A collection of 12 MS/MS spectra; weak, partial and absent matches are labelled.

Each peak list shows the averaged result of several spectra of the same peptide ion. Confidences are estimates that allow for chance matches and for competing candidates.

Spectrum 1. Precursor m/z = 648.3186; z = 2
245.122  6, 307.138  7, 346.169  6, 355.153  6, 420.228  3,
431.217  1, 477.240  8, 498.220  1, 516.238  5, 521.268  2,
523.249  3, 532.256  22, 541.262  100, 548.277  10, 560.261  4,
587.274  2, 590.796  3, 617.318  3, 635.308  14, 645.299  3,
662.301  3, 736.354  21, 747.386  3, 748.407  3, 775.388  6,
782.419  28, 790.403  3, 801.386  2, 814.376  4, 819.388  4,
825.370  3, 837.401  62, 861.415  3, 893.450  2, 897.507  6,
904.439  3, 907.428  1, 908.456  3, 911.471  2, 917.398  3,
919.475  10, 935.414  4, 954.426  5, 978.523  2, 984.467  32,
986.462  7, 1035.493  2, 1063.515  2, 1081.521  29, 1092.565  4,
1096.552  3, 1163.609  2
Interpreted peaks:
  307.138 y2
  477.240 y4
  548.277 y5
  635.308 y6
  736.354 y7
  837.401 y8
  984.467 y9
  1081.521 y10
  541.262 y10²⁺
  590.796 y11²⁺
  560.261 b5
  1063.515 y10-H2O
  532.256 y10-H2O²⁺
  245.122 internal PF
  346.169 internal PFT
Sequence: DVPFTTSAGIC[+57.0215]K [high]
Theoretical neutral mass: 1294.6227 Da

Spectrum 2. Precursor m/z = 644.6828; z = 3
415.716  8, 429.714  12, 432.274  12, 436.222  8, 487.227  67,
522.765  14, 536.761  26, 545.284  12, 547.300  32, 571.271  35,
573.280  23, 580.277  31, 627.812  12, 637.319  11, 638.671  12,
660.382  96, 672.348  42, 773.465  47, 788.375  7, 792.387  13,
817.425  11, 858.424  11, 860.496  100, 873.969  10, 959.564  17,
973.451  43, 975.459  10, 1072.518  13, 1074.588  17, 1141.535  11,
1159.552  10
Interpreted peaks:
  432.274 y4
  547.300 y5
  660.382 y6
  773.465 y7
  860.496 y8
  959.564 y9
  1074.588 y10
  817.425 y14²⁺
  873.969 y15²⁺
  436.222 b4
  573.280 b5
  672.348 b6
  858.424 b7
  429.714 b7²⁺
  973.451 b8
  487.227 b8²⁺
  1072.518 b9
  536.761 b9²⁺
  1159.552 b10
  580.277 b10²⁺
  1141.535 b10-H2O
  571.271 b10-H2O²⁺
  627.812 b11-H2O²⁺
  792.387 b14-H2O²⁺
  545.284 a5
  638.671 precursor-H2O³⁺
Sequence: ANLHHVWDVSIIDTAIK [high]
Theoretical neutral mass: 1931.0265 Da

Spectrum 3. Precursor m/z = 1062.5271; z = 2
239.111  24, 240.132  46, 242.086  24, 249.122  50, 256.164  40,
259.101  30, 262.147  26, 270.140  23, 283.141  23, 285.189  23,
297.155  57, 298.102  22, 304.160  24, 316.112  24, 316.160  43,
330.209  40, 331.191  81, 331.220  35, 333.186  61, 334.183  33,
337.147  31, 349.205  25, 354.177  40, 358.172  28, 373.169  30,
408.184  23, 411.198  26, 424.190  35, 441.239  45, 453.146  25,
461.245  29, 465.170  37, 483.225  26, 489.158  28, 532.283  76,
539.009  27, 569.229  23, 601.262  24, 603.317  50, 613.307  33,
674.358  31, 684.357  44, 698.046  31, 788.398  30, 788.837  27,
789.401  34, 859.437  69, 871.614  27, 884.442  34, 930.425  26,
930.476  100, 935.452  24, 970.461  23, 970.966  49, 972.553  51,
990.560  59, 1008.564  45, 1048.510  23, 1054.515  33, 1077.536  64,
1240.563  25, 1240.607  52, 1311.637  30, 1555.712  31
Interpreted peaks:
  262.147 y2
  333.186 y3
  461.245 y4
  532.283 y5
  603.317 y6
  674.358 y7
  788.398 y8
  859.437 y9
  930.476 y10
  1077.536 y11
  1240.607 y12
  1311.637 y13
  1555.712 y15
  970.461 y19²⁺
  256.164 b3
  441.239 b5
  684.357 b7
  884.442 b9
  316.160 y3-NH3
  298.102 internal DEA-H2O
  316.112 internal DEA
  358.172 internal AQAS
  373.169 internal KDE
  970.966 y19²⁺ iso1
Sequence: ALAGQKDEAYFAANAAAQASR [high]
Theoretical neutral mass: 2123.0396 Da

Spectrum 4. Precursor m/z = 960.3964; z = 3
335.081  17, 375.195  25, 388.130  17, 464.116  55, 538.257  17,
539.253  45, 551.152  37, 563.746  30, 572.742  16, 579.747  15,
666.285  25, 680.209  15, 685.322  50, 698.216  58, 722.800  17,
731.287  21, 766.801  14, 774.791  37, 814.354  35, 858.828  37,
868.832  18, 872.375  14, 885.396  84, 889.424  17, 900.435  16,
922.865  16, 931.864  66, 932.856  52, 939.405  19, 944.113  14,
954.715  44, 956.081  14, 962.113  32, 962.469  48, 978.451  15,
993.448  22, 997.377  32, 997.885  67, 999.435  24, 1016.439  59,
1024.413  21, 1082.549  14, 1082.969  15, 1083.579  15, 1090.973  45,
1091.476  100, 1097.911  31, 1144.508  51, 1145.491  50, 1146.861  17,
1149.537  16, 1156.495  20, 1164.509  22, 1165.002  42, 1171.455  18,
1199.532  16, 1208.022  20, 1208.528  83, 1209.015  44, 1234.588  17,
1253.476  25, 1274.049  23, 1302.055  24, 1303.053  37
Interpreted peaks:
  375.195 y3
  538.257 y4
  685.322 y5
  814.354 y6
  885.396 y7
  1016.439 y8
  1145.491 y9
  666.285 y10²⁺
  1091.476 y18²⁺
  1165.002 y19²⁺
  1208.528 y20²⁺
  1274.049 y21²⁺
  464.116 b4
  551.152 b5
  698.216 b6
  731.287 b13²⁺
  774.791 b14²⁺
  997.885 b17²⁺
  1097.911 b19²⁺
  1171.455 b20²⁺
  999.435 y8-NH3
  1082.969 y18-NH3²⁺
  1156.495 y19-NH3²⁺
  1199.532 y20-H2O²⁺
  680.209 b6-H2O
  858.828 b15-H2O²⁺
  1024.413 b18-H2O²⁺
  954.715 precursor-NH3³⁺
  1209.015 y20²⁺ iso1
Sequence: DC[+57.0215]GMSFPTAHVEESWQ[+0.9840]MAEFYNNK [high]
Theoretical neutral mass: 2878.1673 Da

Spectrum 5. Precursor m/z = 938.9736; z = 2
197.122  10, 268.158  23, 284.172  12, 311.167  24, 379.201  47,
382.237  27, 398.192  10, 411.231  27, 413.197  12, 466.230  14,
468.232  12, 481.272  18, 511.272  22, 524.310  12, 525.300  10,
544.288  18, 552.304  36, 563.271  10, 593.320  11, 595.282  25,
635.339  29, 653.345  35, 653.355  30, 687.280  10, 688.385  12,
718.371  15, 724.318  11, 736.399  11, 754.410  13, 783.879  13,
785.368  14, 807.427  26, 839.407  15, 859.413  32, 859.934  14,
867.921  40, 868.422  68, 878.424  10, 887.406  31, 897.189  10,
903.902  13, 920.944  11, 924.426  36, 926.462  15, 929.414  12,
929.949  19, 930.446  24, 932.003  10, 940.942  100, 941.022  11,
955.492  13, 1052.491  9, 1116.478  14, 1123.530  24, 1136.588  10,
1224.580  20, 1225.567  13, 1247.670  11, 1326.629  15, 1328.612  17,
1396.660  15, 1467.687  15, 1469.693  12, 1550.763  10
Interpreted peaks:
  379.201 y3
  466.230 y4
  595.282 y5
  724.318 y6
  924.426 y8
  1052.491 y9
  1123.530 y10
  1224.580 y11
  1396.660 y13
  1467.687 y14
  783.879 y15²⁺
  867.921 y17²⁺
  311.167 b4
  481.272 b6
  552.304 b7
  653.355 b8
  754.410 b9
  859.413 y17-NH3²⁺
  635.339 b8-H2O
  736.399 b9-H2O
  807.427 b10-H2O
  1136.588 b13-NH3
  524.310 a7
  929.949 precursor-H2O²⁺
  930.446 precursor-NH3²⁺
  268.158 internal PAV
  868.422 y17²⁺ iso1
  1225.567 y11 iso1
Sequence: AAPAVAATTAQSLEESFGR [high]
Theoretical neutral mass: 1875.9327 Da

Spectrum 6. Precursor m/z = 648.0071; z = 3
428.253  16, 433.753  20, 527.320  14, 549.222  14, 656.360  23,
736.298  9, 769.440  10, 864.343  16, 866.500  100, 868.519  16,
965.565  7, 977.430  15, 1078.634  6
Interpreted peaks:
  428.253 y4
  527.320 y5
  656.360 y6
  769.440 y7
  866.500 y8
  433.753 y8²⁺
  965.565 y9
  1078.634 y10
  549.222 b6
  864.343 b8
  977.430 b9
Sequence: DSGAFAWEIVPIEVPVGR [fairly high]
Theoretical neutral mass: 1940.9996 Da

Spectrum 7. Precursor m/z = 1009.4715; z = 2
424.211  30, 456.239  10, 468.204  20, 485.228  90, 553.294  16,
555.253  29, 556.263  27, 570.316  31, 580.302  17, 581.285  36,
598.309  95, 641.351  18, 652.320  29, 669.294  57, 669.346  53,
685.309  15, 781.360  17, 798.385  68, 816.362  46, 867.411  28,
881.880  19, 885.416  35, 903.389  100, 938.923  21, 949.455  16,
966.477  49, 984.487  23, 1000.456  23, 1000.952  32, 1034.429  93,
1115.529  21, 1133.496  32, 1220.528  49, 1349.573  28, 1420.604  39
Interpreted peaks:
  424.211 y3
  555.253 y4
  669.294 y5
  816.362 y6
  903.389 y7
  1034.429 y8
  1133.496 y9
  1220.528 y10
  1349.573 y11
  1420.604 y12
  881.880 y15²⁺
  485.228 b5
  598.309 b6
  669.346 b7
  798.385 b8
  885.416 b9
  984.487 b10
  1115.529 b11
  468.204 b5-NH3
  580.302 b6-H2O
  581.285 b6-NH3
  652.320 b7-NH3
  781.360 b8-NH3
  867.411 b9-H2O
  966.477 b10-H2O
  570.316 a6
  641.351 a7
  1000.456 precursor-H2O²⁺
  1000.952 precursor-NH3²⁺
  456.239 internal INDI
Sequence: AAINDIAESVMSFNMNYK [high]
Theoretical neutral mass: 2016.9285 Da

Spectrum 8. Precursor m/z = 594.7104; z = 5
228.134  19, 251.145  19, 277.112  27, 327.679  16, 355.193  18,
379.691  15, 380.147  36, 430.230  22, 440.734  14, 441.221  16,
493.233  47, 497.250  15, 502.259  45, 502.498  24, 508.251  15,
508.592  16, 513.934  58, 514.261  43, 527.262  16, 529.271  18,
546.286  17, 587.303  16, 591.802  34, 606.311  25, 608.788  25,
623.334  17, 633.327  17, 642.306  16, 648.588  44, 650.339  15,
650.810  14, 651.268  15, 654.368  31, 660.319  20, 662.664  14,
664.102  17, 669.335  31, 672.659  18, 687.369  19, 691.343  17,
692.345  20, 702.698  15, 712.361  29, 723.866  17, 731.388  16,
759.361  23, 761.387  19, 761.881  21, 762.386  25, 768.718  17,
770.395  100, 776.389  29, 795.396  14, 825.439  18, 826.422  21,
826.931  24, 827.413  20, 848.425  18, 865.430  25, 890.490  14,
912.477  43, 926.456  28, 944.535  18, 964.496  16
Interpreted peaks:
  654.368 y5
  327.679 y5²⁺
  440.734 y7²⁺
  770.395 y13²⁺
  513.934 y13³⁺
  826.931 y14²⁺
  669.335 y17³⁺
  826.422 y22³⁺
  546.286 y24⁵⁺
  380.147 b3
  493.233 b4
  606.311 b5
  865.430 b8
  964.496 b9
  608.788 b11²⁺
  761.387 y13-H2O²⁺
  761.881 y13-NH3²⁺
  926.456 y16-NH3²⁺
  776.389 b7-H2O
  827.413 b16-H2O²⁺
  355.193 internal LPGS
  514.261 y13³⁺ iso1
  762.386 y13-NH3²⁺ iso1
Sequence: [+42.0106]-AEHLLSTAVHDTLPGSYVRPEPERPR [fairly high]
Theoretical neutral mass: 2968.5155 Da

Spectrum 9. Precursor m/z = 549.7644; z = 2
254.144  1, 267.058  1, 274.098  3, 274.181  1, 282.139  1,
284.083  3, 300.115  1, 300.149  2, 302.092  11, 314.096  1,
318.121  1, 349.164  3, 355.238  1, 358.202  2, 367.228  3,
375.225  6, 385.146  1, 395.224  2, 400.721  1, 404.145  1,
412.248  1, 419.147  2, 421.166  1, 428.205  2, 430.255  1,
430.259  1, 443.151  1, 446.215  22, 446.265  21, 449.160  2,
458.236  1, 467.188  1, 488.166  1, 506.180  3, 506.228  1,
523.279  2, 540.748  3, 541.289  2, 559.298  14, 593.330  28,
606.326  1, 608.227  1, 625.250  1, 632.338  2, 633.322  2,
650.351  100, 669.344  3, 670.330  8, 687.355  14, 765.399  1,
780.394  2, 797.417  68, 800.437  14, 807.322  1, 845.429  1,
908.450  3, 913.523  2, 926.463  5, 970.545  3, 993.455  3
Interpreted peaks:
  274.181 y2
  375.225 y3
  446.265 y4
  593.330 y5
  650.351 y6
  797.417 y7
  926.463 y8
  302.092 b3
  449.160 b4
  506.180 b5
  358.202 y3-NH3
  632.338 y6-H2O
  633.322 y6-NH3
  780.394 y7-NH3
  908.450 y8-H2O
  284.083 b3-H2O
  488.166 b5-H2O
  807.322 b8-H2O
  274.098 a3
  421.166 a4
  540.748 precursor-H2O²⁺
Sequence: DGEFGFATVR [high]
Theoretical neutral mass: 1097.5142 Da

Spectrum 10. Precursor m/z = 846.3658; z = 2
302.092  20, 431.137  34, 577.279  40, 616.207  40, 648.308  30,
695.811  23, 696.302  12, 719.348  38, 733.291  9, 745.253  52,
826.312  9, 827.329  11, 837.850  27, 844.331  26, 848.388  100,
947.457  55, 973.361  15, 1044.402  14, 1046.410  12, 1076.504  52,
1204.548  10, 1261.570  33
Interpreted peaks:
  577.279 y5
  648.308 y6
  719.348 y7
  848.388 y8
  947.457 y9
  1076.504 y10
  1204.548 y11
  1261.570 y12
  695.811 y13²⁺
  302.092 b3
  431.137 b4
  616.207 b6
  745.253 b7
  844.331 b8
  973.361 b9
  1044.402 b10
  826.312 b8-H2O
  837.850 precursor-NH3²⁺
  696.302 y13²⁺ iso1
Sequence: DN[+0.9840]AEGQEVEAAAEETK [high]
Theoretical neutral mass: 1690.7170 Da

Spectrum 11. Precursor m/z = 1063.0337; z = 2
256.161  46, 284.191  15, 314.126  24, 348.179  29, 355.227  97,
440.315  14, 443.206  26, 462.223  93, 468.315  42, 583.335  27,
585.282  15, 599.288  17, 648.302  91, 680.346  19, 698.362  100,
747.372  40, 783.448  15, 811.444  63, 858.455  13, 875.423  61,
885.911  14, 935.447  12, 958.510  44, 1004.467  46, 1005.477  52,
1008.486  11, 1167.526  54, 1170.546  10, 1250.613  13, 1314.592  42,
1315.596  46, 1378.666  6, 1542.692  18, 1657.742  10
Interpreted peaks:
  348.179 y3
  462.223 y4
  648.302 y5
  747.372 y6
  875.423 y7
  1004.467 y8
  1167.526 y9
  1314.592 y10
  1542.692 y12
  1657.742 y13
  885.911 y14²⁺
  935.447 y15²⁺
  256.161 b3
  355.227 b4
  468.315 b5
  583.335 b6
  698.362 b7
  811.444 b8
  958.510 b9
  1250.613 b11
  1378.666 b12
  680.346 b7-H2O
  440.315 a5
  783.448 a8
  284.191 internal AIV
  443.206 internal VIDD
  1005.477 y8 iso1
  1315.596 y10 iso1
Sequence: AAIVIDDIFYEQVWNSNK [high]
Theoretical neutral mass: 2124.0528 Da

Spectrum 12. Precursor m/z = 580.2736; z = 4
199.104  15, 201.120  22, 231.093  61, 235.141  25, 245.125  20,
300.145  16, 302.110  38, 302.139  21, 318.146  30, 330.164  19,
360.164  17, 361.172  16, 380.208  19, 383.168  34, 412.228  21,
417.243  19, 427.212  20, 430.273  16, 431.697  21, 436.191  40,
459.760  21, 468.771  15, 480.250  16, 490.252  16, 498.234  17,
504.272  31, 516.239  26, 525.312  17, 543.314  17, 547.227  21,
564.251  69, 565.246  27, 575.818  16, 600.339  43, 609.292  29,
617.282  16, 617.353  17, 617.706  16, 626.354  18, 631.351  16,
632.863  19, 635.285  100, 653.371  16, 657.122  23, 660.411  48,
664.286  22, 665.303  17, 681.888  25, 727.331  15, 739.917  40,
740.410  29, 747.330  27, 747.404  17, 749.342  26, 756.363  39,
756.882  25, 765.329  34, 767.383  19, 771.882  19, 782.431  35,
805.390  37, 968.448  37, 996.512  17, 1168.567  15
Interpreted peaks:
  480.250 y4
  609.292 y5
  756.363 y6
  427.212 y7²⁺
  664.286 y11-H2O²⁺
  749.342 y13-H2O²⁺
Sequence: ADPASPYTVAQYNSPFEFTGR [low]

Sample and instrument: Sample origin: Zea mays. Tandem mass spectra were obtained by CID.